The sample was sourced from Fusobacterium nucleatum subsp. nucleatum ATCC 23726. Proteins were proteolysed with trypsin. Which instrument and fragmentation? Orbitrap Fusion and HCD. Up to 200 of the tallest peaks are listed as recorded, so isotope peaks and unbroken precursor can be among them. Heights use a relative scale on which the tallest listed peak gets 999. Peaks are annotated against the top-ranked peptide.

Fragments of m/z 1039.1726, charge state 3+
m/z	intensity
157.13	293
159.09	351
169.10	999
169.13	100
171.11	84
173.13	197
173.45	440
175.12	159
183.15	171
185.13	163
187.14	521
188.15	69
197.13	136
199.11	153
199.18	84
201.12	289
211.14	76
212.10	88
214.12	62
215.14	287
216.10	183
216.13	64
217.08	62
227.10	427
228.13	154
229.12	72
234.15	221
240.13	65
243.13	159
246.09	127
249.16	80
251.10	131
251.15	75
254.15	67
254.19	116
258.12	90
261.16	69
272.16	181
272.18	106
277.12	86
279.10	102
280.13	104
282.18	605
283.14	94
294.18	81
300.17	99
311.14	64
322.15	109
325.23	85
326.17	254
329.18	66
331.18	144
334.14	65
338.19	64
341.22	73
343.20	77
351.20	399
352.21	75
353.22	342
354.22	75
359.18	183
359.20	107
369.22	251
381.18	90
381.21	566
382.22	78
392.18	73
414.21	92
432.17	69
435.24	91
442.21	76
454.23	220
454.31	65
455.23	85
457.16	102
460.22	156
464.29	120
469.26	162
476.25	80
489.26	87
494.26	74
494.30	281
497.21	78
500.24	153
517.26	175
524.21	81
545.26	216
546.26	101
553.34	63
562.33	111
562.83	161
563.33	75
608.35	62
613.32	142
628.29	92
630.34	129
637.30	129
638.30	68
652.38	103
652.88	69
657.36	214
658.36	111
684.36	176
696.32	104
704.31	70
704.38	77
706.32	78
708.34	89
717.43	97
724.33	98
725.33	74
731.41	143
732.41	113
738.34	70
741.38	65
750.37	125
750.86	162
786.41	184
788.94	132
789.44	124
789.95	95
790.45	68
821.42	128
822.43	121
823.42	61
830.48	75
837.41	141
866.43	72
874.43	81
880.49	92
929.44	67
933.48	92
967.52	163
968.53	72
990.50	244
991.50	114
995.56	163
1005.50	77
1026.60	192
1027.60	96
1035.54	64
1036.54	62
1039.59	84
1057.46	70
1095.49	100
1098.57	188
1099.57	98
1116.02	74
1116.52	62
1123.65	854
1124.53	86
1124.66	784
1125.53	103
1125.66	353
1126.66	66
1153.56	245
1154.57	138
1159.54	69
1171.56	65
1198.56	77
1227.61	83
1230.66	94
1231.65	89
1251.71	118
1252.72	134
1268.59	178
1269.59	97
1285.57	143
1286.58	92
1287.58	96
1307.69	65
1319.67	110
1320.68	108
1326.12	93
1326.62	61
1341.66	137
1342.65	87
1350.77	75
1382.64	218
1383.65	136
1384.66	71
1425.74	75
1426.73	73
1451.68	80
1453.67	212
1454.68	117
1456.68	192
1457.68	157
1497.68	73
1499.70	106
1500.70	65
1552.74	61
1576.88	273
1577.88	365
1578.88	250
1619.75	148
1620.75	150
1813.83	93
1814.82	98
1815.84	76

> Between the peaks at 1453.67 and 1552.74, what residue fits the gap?
The separation is 99.07, consistent with valine (V) at residue mass 99.07.

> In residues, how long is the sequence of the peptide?
Peptide length = 28 residues.

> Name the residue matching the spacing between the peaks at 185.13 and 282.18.
The separation is 97.05, consistent with proline (P) at residue mass 97.05.

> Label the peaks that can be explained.
282.18 -> b3+; 381.21 -> y3+; 353.22 -> b4+; 157.13 -> a2+; 494.30 -> y4+; 369.22 -> internal PAIS; 1153.56 -> y9+; 990.50 -> y8+; 234.15 -> y2+; 1382.64 -> y11+; 657.36 -> y5+; 1453.67 -> y12+; 786.41 -> y6+; 272.16 -> internal AIS; 1268.59 -> y10+; 185.13 -> b2+; 1154.57 -> y9+ 13C; 1454.68 -> y12+ 13C; 254.19 -> a3+; 991.50 -> y8+ 13C; 322.15 -> internal PSH; 1814.82 -> y15+ 13C; 1269.59 -> y10+ 13C; 1813.83 -> y15+; 933.48 -> y7+; 435.24 -> internal PSHI; 1124.53 -> y19++; 325.23 -> a4+; 497.21 -> internal YGFE; 382.22 -> y3+ 13C; 1815.84 -> y15+ 13C2; 354.22 -> b4+ 13C; 1116.02 -> y19-NH3++; 254.15 -> internal AIS-H2O; 329.18 -> y5++; 334.14 -> internal GFE; 338.19 -> internal SHI; 216.13 -> y2-H2O+; 553.34 -> b6+; 1116.52 -> y19-NH3++ 13C; 1552.74 -> y13+

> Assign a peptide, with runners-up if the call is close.
ALPAISISDPSHITC[Carbamidomethyl]VANDYGFEYIFSK
Confidence: 99%

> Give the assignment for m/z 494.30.
m/z 494.30 is due to y4+, that is, the last 4 residues (IFSK), charge 1+.

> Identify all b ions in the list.
b2, b3, b4 and b6.